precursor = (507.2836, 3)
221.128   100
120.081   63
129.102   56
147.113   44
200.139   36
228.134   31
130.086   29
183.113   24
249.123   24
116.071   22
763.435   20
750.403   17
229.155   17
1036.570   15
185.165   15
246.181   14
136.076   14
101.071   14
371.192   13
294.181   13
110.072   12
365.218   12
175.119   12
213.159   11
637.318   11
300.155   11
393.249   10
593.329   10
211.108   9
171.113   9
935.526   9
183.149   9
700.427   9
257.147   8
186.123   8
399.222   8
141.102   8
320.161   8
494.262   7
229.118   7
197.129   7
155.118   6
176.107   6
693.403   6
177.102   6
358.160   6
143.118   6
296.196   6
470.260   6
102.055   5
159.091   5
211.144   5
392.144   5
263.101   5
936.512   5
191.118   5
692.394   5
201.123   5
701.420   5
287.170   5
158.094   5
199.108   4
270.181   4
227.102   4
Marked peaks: y1+ +K 147.113, y2+ +V 246.181, y3+ +F 393.249, y3++ 197.129, y5+ +ED 637.318, y6+ +I 750.403, y8+ +GK 935.526, y9+ +T 1036.570, b2+ +IN 228.134, y1-H2O+ 129.102, y1-NH3+ 130.086, y2-NH3+ 229.155, b2-NH3+ 211.108, a2+ 200.139, internal TGK 287.170, internal IED 358.160, internal NLE(me) 371.192, internal EDF 392.144, immonium E 102.055, immonium F 120.081
Proposed peptide: INLE(me)TGKIEDFVK - probable
Monoisotopic mass: 1518.8294 Da
Mass error: -0.3 ppm
Cleavages seen: 8 of 12
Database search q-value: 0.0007
Stretches of unproven order: I1-N2, L3-E4, G6-K7, E9-D10

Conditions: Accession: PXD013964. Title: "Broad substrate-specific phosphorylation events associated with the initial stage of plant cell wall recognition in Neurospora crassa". The sample was sourced from Neurospora crassa. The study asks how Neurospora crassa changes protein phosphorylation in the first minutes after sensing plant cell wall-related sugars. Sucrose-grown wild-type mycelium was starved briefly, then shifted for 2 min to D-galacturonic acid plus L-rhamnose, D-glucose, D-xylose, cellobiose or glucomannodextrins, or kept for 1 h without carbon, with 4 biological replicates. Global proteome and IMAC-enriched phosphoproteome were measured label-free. Conditions of this sample: strain: FGSC 2489; genotype: wild type; medium: Vogel's salts, pre-grown on 2% sucrose; treatment: glucomannodextrins; dose: 2 mM; time: 2 minute. The protease used was trypsin. The instrument used was Q Exactive.